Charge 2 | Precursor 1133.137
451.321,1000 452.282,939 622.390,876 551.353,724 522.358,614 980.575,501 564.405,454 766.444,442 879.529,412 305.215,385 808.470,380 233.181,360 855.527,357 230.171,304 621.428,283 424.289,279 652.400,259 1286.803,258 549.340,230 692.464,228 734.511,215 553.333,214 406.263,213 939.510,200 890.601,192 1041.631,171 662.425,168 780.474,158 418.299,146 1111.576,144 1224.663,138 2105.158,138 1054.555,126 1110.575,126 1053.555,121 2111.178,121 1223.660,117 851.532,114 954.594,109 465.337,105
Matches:
#1 [TMTpro]-FVAWMNGLSVYQIK[TMTpro] as its M+1 isotope (prob. 35%)
#2 [TMTpro]-FVAWMN[Deamidated]GLSVYQIK[TMTpro] (prob. 20%)
Annotation under the best match:
mz,ion
451.321,y1
452.282,b1
622.390,b3
551.353,b2
564.405,y2
305.215,whole tag
808.470,b4
855.527,y4
424.289,a1
692.464,y3
939.510,b5
1041.631,y6
780.474,a4
1111.576,b7+i
1224.663,b8+i
1054.555,b6+i
1110.575,b7
1053.555,b6
1223.660,b8
954.594,y5

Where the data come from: Sample from Homo sapiens. Recorded for this sample: material: cells; health: childhood B cell precursor acute lymphoblastic leukemia; extract: soluble protein after heat treatment; fraction: 56. The protease here was trypsin. Fragmentation: HCD; instrument: Q Exactive HF.